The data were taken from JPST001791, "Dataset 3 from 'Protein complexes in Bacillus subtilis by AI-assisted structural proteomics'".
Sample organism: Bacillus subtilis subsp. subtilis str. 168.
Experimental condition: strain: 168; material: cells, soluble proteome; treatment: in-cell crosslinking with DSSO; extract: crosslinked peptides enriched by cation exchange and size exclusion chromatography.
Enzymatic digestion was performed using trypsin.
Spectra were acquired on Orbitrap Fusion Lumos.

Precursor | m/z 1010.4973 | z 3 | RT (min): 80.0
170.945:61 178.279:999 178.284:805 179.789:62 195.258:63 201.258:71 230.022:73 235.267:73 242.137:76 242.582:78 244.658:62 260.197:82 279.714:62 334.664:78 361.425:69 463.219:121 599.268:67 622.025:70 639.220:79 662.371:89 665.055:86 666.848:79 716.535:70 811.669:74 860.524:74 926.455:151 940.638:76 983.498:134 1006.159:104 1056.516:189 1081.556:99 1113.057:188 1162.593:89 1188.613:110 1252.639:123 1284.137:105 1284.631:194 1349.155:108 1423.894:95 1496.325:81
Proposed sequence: YGLEDQVLM[+15.9949]LGNQDRVEDLYSISDLK
Conf.: fairly high, 90%
Chemical formula: C131H209N33O47S | Precursor error: +0.0 ppm | Intensity explained: 22% | Bond coverage: 7 of 25 | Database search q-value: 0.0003 | From protein: N-acetyl-alpha-D-glucosaminyl L-malate synthase (bshA, P42982) | Protein positions: 251-276 | Protein's organism: Bacillus subtilis | Residues the ladder does not order: Y1-E4, D5-Q6, M9-L10, G11-Y20, S21-D24, L25-K26
Annotation:
170.945 61 ?
178.279 999 ?
178.284 805 ?
179.789 62 ?
195.258 63 ?
201.258 71 ?
230.022 73 ?
235.267 73 ?
242.137 76 ?
242.582 78 ?
244.658 62 ?
260.197 82 y2+
279.714 62 ?
334.664 78 ?
361.425 69 ?
463.219 121 b4+
599.268 67 ?
622.025 70 ?
639.220 79 ?
662.371 89 y6+
665.055 86 ?
666.848 79 ?
716.535 70 ?
811.669 74 ?
860.524 74 ?
926.455 151 y16++
940.638 76 ?
983.498 134 ?
1006.159 104 ?
1056.516 189 y18++
1081.556 99 ?
1113.057 188 y19++
1162.593 89 y20++
1188.613 110 ?
1252.639 123 ?
1284.137 105 y22++
1284.631 194 y22++ M+1
1349.155 108 ?
1423.894 95 ?
1496.325 81 ?